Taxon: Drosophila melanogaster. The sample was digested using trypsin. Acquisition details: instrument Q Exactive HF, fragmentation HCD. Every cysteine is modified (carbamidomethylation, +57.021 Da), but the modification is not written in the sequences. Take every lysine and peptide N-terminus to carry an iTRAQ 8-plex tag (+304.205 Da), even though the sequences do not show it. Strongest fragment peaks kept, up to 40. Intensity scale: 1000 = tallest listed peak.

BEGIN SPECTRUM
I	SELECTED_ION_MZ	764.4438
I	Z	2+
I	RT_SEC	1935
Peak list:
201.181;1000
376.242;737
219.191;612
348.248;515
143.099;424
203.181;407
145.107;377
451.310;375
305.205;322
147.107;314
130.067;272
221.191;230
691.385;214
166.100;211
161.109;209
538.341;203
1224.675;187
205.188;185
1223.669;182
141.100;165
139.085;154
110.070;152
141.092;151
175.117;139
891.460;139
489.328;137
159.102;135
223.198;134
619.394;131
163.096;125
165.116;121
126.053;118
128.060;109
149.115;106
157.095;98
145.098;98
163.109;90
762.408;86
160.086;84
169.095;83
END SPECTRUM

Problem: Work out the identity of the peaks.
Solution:
451.31 → y1 +K
538.34 → y2 +S
376.24 → b1 +A
489.33 → b2 +L
691.39 → b4 +SD
891.46 → b6 +AE
619.39 → y3-H2O
348.25 → a1

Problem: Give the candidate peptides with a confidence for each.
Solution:
1. ALSDAEVSK, probability 0.99

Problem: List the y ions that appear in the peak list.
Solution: y1 and y2.

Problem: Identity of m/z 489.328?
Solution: Peak at m/z 489.328, assigned b2: the first 2 residues (AL), charge 1+.